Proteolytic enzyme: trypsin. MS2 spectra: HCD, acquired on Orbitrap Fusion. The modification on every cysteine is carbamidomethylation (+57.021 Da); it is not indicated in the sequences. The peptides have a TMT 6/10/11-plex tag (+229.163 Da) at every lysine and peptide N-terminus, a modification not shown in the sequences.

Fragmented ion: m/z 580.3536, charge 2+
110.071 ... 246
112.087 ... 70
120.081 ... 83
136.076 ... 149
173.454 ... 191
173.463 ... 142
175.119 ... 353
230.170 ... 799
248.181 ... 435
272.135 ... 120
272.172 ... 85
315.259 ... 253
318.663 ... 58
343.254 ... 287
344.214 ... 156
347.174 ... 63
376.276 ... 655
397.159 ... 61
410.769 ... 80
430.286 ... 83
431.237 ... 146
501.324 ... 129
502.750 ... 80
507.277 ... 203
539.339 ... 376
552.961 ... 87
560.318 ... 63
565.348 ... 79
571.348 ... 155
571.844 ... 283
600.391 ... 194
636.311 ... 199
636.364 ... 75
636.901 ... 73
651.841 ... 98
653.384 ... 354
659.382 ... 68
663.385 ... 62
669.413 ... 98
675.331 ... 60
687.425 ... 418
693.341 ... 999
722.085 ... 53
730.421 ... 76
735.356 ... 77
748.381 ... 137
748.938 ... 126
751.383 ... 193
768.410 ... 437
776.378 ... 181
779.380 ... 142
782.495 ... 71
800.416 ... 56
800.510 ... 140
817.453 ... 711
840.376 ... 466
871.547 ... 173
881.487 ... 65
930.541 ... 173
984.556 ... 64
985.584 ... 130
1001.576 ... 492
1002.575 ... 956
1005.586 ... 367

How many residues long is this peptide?
9 residues long.

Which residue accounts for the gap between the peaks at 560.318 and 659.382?
The gap comes to 99.064. The residue that fits is valine (V), residue mass 99.068.

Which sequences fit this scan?
ISAVSLANR - 99%

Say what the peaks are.
  175.12 y(1)+
  560.32 y(5)+
  659.38 y(6)+
  730.42 y(7)+
  817.45 y(8)+
  343.25 b(1)+
  430.29 b(2)+
  501.32 b(3)+
  600.39 b(4)+
  687.43 b(5)+
  800.51 b(6)+
  871.55 b(7)+
  985.58 b(8)+
  272.14 y(2)-NH3+
  669.41 b(5)-H2O+
  782.50 b(6)-H2O+
  315.26 a(1)+
  571.35 prec-H2O++
  571.84 prec-NH3++
  112.09 imm(R-NH3)
  230.17 cleaved tag